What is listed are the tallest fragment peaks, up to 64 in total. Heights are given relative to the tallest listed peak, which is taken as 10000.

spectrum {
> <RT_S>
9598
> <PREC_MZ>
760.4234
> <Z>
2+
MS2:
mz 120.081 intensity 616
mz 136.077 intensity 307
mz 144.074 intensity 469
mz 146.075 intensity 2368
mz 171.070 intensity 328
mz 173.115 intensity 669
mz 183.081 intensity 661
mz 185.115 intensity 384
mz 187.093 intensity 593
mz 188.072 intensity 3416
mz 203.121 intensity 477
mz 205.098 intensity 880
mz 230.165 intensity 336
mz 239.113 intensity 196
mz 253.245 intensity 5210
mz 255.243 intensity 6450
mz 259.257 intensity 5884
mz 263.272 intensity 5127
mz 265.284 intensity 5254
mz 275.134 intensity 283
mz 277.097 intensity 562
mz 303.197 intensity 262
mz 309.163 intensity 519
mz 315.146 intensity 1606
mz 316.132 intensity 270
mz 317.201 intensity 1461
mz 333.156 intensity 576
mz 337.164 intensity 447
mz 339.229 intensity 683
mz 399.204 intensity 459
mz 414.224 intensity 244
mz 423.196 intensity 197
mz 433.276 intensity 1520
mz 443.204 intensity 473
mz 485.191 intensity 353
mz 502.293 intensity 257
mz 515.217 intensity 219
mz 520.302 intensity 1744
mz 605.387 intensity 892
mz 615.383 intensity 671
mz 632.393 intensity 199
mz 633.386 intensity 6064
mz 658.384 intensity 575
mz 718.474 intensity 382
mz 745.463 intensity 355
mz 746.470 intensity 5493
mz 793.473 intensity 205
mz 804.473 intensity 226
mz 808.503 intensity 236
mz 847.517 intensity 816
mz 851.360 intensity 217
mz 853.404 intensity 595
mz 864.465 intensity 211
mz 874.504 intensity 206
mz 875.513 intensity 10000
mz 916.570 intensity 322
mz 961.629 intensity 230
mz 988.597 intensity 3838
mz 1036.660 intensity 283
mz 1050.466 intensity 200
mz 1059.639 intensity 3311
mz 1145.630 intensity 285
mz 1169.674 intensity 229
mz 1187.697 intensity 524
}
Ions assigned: 205.098 (y1+ +W) | 333.156 (y2+ +Q) | 433.276 (b1+ +(tmtpro)-Q) | 520.302 (b2+ +S) | 633.386 (b3+ +I) | 746.470 (b4+ +I) | 875.513 (b5+ +E) | 988.597 (b6+ +L) | 1059.639 (b7+ +A) | 1187.697 (b8+ +Q) | 315.146 (y2-H2O+) | 316.132 (y2-NH3+) | 443.204 (y3-H2O+) | 515.217 (y4-NH3+) | 502.293 (b2-H2O+) | 615.383 (b3-H2O+) | 1169.674 (b8-H2O+) | 605.387 (a3+) | 718.474 (a4+) | 847.517 (a5+)
Assignment: (tmtpro)-QSIIELAQQW, 0.99
PTMs: a TMTpro tag on the N-terminus
Elemental formula: C63[13C]7H111N15[15N]2O20
Bonds covered: 9 of 9
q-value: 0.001
Precursor neutral mass: 1518.832 Da
Specificity: one end was not made by the enzyme
Order taken from the database: none

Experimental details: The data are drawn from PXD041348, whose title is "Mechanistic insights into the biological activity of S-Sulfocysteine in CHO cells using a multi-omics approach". The analysed material came from Cricetulus griseus. Recorded for this sample: run type: fraction series; strain: CHO-K1 GS; material: cells; extract: tryptic peptides, high pH reversed-phase fraction; fraction: fraction 3. Enzymatic digestion was performed using trypsin. The spectra were recorded on timsTOF Pro.